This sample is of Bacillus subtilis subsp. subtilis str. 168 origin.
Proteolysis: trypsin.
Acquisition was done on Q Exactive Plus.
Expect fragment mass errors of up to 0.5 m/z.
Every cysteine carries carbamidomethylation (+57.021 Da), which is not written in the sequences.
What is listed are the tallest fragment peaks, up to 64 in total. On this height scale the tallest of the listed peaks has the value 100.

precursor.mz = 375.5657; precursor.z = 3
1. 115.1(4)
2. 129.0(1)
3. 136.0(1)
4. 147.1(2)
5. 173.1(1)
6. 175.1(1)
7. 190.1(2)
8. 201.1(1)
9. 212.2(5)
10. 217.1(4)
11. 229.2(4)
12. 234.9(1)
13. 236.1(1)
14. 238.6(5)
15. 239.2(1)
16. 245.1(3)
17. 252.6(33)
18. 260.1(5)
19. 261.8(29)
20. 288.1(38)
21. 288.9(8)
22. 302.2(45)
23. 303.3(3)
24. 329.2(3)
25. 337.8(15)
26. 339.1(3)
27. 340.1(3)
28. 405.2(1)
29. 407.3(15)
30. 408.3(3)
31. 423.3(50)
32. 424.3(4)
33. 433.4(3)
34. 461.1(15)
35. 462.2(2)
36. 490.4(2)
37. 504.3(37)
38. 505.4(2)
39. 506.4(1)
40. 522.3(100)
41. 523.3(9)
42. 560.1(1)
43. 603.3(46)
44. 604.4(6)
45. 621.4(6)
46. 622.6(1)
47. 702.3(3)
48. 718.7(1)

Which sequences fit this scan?
GHIVPVVYLK [0.99]

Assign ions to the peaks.
y2: 260.1
y3: 423.3
y3++: 212.2
y4: 522.3
y4++: 261.8
y5: 621.4
b4: 407.3
b5: 504.3
b5++: 252.6
b6: 603.3
b6++: 302.2
b7: 702.3
b8++: 433.4
b4 M+1: 408.3
b5 M+1: 505.4
y4 M+1: 523.3
b6 M+1: 604.4

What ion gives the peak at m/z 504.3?
Ion: b5. m/z: 504.3. Corresponds to the first 5 residues (GHIVP), charge 1+.

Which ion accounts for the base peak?
The ion y4 accounts for m/z 522.3: the last 4 residues (VYLK), charge 1+.